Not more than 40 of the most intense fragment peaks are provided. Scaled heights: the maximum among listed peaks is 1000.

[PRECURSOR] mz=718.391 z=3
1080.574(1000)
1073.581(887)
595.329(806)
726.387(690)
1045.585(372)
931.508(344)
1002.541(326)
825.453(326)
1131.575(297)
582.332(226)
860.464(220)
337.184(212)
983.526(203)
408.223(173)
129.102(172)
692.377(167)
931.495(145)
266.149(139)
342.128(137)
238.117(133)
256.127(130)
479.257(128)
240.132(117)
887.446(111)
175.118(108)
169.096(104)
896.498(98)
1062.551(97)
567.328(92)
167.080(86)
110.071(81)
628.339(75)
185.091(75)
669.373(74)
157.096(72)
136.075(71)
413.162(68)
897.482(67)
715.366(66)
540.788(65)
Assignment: RAPAAQPPAAAAPSAVGSPAAAPR (0.99)
Modifications: none
Share of listed intensity explained: 86%
Backbone bonds with an ion: 13 of 23
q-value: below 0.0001
Fragment assignments: 175.118 [y1 +R], 582.332 [y6], 669.373 [y7 +S], 726.387 [y8 +G], 825.453 [y9 +V], 896.498 [y10 +A], 983.526 [y11 +S], 1080.574 [y12 +P], 540.788 [y12(2+)], 595.329 [b6], 692.377 [b7 +P], 860.464 [b9 +PA], 931.508 [b10 +A], 1002.541 [b11 +A], 1073.581 [b12 +A], 1062.551 [y12-H2O], 1045.585 [a12], 129.102 [internal VG-CO], 157.096 [internal VG], 167.080 [internal PS-H2O], 169.096 [internal AP], 185.091 [internal PS], 238.117 [internal APS-H2O], 240.132 [internal APA], 256.127 [internal APS], 266.149 [internal PPA], 337.184 [internal PPAA], 408.223 [internal PPAAA], 479.257 [internal PPAAAA]

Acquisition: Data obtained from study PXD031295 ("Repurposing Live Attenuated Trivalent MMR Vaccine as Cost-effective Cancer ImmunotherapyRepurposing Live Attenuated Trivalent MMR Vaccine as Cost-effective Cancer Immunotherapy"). The sample was sourced from Mus musculus. FFPE tumors deparaffinized with xylene, lysed in SDS, reduced, alkylated, FASP trypsin digestion; nanoLC on CSH C18, 60 min gradient; Orbitrap Exploris 480 DDA, MS1 120,000, HCD MS/MS 15,000. Experimental condition: strain: Hepa 1-6 syngeneic tumor; material: tumor tissue, formalin-fixed paraffin-embedded. Digest: trypsin. The measurements were made on Orbitrap Exploris 480.